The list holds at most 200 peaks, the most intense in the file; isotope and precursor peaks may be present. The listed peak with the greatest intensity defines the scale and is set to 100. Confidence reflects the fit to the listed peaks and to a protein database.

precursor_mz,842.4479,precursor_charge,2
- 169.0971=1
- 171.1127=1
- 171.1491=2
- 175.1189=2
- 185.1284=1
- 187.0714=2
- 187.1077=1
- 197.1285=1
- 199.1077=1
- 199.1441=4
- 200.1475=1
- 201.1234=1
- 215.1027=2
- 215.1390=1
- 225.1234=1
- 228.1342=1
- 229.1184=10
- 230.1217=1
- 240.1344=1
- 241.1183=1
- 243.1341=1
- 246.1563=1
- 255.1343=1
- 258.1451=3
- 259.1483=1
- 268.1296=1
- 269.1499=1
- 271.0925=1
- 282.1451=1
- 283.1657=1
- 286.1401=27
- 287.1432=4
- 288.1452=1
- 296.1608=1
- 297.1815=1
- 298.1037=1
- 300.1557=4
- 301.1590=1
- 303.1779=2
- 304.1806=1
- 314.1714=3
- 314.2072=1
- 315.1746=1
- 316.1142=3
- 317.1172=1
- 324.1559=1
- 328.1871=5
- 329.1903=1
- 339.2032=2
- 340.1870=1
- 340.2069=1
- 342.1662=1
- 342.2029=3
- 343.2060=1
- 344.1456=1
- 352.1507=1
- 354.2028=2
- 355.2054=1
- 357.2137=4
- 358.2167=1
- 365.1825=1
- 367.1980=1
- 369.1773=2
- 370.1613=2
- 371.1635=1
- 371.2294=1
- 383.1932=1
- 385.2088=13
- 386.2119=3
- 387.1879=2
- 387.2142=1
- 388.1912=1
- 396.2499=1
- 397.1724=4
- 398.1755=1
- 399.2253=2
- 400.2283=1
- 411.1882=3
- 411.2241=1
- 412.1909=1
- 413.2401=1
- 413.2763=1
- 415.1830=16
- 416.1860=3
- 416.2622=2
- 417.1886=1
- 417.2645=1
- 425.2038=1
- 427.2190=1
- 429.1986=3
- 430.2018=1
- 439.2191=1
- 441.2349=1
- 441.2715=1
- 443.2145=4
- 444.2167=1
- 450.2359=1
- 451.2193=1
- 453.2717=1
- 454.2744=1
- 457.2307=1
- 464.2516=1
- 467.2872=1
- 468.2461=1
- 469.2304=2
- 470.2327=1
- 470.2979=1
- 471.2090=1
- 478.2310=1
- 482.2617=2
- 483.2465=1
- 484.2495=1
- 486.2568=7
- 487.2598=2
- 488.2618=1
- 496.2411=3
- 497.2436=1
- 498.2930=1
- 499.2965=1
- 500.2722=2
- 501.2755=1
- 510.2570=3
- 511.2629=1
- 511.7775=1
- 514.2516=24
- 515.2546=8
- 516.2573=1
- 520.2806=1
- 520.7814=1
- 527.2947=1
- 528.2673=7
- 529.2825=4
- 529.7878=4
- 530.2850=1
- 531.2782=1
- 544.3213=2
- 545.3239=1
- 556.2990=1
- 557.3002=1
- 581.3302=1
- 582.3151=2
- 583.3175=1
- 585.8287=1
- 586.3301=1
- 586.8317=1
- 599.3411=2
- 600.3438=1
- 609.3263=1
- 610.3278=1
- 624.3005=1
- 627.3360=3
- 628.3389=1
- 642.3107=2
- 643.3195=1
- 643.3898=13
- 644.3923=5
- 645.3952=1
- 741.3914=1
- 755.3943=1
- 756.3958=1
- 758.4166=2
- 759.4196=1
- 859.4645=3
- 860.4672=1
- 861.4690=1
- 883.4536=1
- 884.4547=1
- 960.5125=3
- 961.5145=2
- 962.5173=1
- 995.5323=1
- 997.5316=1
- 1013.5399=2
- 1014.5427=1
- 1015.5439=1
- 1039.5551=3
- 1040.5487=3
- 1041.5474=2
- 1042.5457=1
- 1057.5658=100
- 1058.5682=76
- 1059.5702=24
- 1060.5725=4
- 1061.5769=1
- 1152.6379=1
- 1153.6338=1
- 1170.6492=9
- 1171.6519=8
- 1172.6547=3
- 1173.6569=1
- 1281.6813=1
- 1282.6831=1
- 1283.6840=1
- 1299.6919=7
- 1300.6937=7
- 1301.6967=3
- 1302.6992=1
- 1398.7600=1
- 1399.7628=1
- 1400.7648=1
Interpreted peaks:
171.1127	int LG
171.1491	int VV-CO
175.1189	y1
187.0714	b2
187.1077	int DV-CO
199.1077	int PT
199.1441	int VV
200.1475	int VV 13C
201.1234	int VE-CO
215.1027	int DV
215.1390	int EI-CO
225.1234	int EI-H2O
228.1342	int VQ
229.1184	int VE
230.1217	int VE 13C
243.1341	int EI
246.1563	y2
258.1451	a3
259.1483	a3 13C
268.1296	b3-H2O
282.1451	int PTT-H2O
286.1401	b3
287.1432	b3 13C
288.1452	b3 13C2
300.1557	int PTT
301.1590	int PTT 13C
303.1779	y3
304.1806	y3 13C
314.1714	int DVV
315.1746	int DVV 13C
328.1871	int VVE
329.1903	int VVE 13C
340.1870	int EIP
342.2029	int VEI
343.2060	int VEI 13C
357.2137	a4
358.2167	a4 13C
367.1980	b4-H2O
385.2088	b4
386.2119	b4 13C
387.2142	b4 13C2
413.2401	int IPTT
415.1830	int PTTD
416.1860	int PTTD 13C
416.2622	y4
417.1886	int PTTD 13C2
417.2645	y4 13C
441.2349	int EIPT
441.2715	int VVEI
443.2145	int DVVE
444.2167	int DVVE 13C
486.2568	a5
487.2598	a5 13C
488.2618	a5 13C2
496.2411	b5-H2O
497.2436	b5-H2O 13C
514.2516	b5
515.2546	b5 13C
516.2573	b5 13C2
520.2806	y10-H2O^2
520.7814	y10-H2O^2 13C
527.2947	y5-NH3
529.2825	y10^2
529.7878	y10^2 13C
530.2850	y10^2 13C2
544.3213	y5
545.3239	y5 13C
585.8287	y11^2
586.3301	y11^2 13C
586.8317	y11^2 13C2
599.3411	a6
600.3438	a6 13C
609.3263	b6-H2O
610.3278	b6-H2O 13C
627.3360	b6
628.3389	b6 13C
642.3107	int PTTDVQ
643.3195	int PTTDVQ 13C
643.3898	y6
644.3923	y6 13C
645.3952	y6 13C2
741.3914	y7-NH3
758.4166	y7
759.4196	y7 13C
859.4645	y8
860.4672	y8 13C
861.4690	y8 13C2
960.5125	y9
961.5145	y9 13C
962.5173	y9 13C2
1039.5551	y10-H2O
1057.5658	y10
1058.5682	y10 13C
1059.5702	y10 13C2
1060.5725	y10 13C3
1152.6379	y11-H2O
1153.6338	y11-H2O 13C
1170.6492	y11
1171.6519	y11 13C
1172.6547	y11 13C2
1173.6569	y11 13C3
1281.6813	y12-H2O
1282.6831	y12-H2O 13C
1283.6840	y12-H2O 13C2
1299.6919	y12
1300.6937	y12 13C
1301.6967	y12 13C2
1302.6992	y12 13C3
1398.7600	y13
1399.7628	y13 13C
1400.7648	y13 13C2
Proposed sequence: ADVVEIPTTDVQLGAR
Conf.: very strong
Modifications: none
Monoisotopic mass: 1682.8839 Da
Error: -1.6 ppm
Explained intensity: 85%
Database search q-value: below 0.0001
Measured neutral mass: 1682.881 Da

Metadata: In terms of species, the sample is from Prevotella intermedia ATCC 25611 = DSM 20706. Digestion protease: trypsin. Spectra were acquired on Orbitrap Fusion Lumos.